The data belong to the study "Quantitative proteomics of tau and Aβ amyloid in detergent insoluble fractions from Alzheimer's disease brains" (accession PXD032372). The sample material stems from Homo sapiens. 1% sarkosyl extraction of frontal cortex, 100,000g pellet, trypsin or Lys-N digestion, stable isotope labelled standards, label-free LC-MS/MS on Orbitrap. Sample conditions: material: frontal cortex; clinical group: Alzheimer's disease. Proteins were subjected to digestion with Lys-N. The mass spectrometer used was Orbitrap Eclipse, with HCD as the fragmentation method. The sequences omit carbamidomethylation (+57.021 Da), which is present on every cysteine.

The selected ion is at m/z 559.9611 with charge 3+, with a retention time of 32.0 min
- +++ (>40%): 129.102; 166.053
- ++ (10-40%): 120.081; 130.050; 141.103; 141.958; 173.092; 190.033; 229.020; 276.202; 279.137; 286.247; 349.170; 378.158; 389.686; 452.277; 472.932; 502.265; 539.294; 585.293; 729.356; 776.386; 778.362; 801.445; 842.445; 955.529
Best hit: KKVESTGAVPEFKEE (0.60)
Matched peaks: imm F at 120.081, b2++ at 129.102, y1-H2O+ at 130.050, y6++ at 389.686, int. PEFK at 502.265, y6+ at 778.362, b8+ at 801.445